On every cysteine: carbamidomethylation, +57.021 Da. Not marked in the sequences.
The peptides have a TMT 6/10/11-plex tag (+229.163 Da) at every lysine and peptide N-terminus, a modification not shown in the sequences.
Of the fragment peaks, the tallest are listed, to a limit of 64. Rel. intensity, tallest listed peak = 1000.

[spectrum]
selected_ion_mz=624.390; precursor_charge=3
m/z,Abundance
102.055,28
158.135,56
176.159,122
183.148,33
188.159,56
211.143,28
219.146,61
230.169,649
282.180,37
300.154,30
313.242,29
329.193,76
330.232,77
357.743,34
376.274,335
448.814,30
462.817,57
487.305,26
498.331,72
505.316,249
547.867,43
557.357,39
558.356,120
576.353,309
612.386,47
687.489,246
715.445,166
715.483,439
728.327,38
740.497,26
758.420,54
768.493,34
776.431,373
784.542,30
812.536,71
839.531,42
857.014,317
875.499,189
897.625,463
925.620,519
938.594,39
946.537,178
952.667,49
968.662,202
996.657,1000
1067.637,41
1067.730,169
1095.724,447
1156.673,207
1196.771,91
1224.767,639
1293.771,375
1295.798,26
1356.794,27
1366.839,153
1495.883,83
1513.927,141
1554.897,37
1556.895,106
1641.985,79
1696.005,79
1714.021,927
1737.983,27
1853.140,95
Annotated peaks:
  376.274 y1
  505.316 y2
  576.353 y3
  776.431 y5
  875.499 y6
  946.537 y7
  1156.673 y9
  1513.927 y10
  715.483 b2
  812.536 b3
  925.620 b4
  996.657 b5
  1095.724 b6
  1224.767 b7
  1295.798 b8
  1366.839 b9
  1495.883 b10
  487.305 y2-H2O
  758.420 y5-H2O
  330.232 a1
  687.489 a2
  784.542 a3
  897.625 a4
  968.662 a5
  1067.730 a6
  1196.771 a7
  183.148 internal-PI-CO
  211.143 internal-PI
  282.180 internal-PIA
  300.154 internal-AVE
  102.055 E immonium
  230.169 intact tag
Assignment: QKPIAVEAAEK [confident]
Modified residues: only the fixed ones
Intensity explained: 69%
Backbone bonds with an ion: 10 of 10
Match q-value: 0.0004
Observed mass: 1870.148 Da
Order taken from the database: none

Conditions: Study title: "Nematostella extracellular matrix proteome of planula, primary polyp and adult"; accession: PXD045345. The specimen is from Nematostella vectensis. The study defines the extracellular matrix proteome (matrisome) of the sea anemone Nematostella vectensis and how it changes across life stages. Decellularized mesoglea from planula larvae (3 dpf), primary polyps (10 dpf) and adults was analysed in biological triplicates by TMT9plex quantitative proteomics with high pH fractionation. Sample details: material: decellularized mesoglea (extracellular matrix). Proteins were cut into peptides with trypsin. The spectra were recorded on Q Exactive.